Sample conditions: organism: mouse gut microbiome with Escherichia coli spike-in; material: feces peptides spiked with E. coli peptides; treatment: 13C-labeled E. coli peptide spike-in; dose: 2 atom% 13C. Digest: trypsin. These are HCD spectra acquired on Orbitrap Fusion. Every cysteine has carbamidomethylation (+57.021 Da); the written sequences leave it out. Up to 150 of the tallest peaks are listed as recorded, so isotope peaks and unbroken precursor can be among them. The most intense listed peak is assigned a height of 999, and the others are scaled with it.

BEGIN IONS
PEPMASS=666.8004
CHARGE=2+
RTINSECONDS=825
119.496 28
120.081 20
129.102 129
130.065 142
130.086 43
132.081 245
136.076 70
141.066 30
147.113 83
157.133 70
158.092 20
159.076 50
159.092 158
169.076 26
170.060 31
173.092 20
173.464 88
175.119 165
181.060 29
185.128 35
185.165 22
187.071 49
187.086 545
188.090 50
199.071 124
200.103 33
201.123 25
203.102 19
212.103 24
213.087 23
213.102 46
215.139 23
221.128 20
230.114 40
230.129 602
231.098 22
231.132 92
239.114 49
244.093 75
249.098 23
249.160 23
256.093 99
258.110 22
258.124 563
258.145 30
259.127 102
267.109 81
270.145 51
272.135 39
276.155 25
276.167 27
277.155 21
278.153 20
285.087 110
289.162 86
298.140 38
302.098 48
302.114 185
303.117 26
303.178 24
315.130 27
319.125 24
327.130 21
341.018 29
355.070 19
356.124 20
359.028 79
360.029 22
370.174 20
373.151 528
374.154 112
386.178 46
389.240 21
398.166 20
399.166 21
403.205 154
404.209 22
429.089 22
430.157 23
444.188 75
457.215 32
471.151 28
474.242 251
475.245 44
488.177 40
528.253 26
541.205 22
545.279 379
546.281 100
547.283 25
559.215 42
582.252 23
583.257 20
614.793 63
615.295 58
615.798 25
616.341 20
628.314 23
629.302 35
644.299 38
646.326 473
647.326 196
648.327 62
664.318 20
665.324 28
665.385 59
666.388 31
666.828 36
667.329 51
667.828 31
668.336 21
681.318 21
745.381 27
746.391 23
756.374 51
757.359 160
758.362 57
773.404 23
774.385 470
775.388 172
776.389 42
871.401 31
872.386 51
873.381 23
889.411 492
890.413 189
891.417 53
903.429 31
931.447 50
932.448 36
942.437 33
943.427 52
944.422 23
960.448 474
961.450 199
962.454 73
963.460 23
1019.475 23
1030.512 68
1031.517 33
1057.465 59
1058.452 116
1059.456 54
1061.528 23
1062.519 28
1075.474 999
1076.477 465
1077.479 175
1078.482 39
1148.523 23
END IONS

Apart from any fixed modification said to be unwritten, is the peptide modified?
None to report.

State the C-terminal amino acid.
R, that is, arginine.

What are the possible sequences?
AWDADQTAANNR [0.99]

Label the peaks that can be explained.
m/z 158.092: y1-NH3
m/z 159.076: int(DA-CO)
m/z 159.092: imm. W
m/z 173.092: int(TA)
m/z 175.119: y1
m/z 187.071: int(DA)
m/z 212.103: int(QT-H2O)
m/z 230.114: int(QT)
m/z 230.129: a2
m/z 231.132: a2 M+1
m/z 244.093: int(DQ)
m/z 258.124: b2
m/z 259.127: b2 M+1
m/z 272.135: y2-NH3
m/z 289.162: y2
m/z 302.098: int(DAD)
m/z 302.114: int(WD)
m/z 303.117: int(WD) M+1
m/z 315.130: int(ADQ)
m/z 373.151: b3
m/z 374.154: b3 M+1
m/z 386.178: y3-NH3
m/z 403.205: y3
m/z 404.209: y3 M+1
m/z 430.157: int(DADQ)
m/z 444.188: b4
m/z 457.215: y4-NH3
m/z 474.242: y4
m/z 475.245: y4 M+1
m/z 488.177: int(WDAD)
m/z 528.253: y5-NH3
m/z 541.205: b5-H2O
m/z 545.279: y5
m/z 546.281: y5 M+1
m/z 547.283: y5 M+2
m/z 559.215: b5
m/z 628.314: y6-H2O
m/z 629.302: y6-NH3
m/z 646.326: y6
m/z 647.326: y6 M+1
m/z 648.327: y6 M+2
m/z 756.374: y7-H2O
m/z 757.359: y7-NH3
m/z 758.362: y7-NH3 M+1
m/z 774.385: y7
m/z 775.388: y7 M+1
m/z 776.389: y7 M+2
m/z 871.401: y8-H2O
m/z 872.386: y8-NH3
m/z 873.381: y8-NH3 M+1
m/z 889.411: y8
m/z 890.413: y8 M+1
m/z 891.417: y8 M+2
m/z 942.437: y9-H2O
m/z 943.427: y9-NH3
m/z 944.422: y9-NH3 M+1
m/z 960.448: y9
m/z 961.450: y9 M+1
m/z 962.454: y9 M+2
m/z 963.460: y9 M+3
m/z 1057.465: y10-H2O
m/z 1058.452: y10-NH3
m/z 1059.456: y10-NH3 M+1
m/z 1075.474: y10
m/z 1076.477: y10 M+1
m/z 1077.479: y10 M+2
m/z 1078.482: y10 M+3

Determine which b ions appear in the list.
b2, b3, b4 and b5.

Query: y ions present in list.
y1, y2, y3, y4, y5, y6, y7, y8, y9 and y10.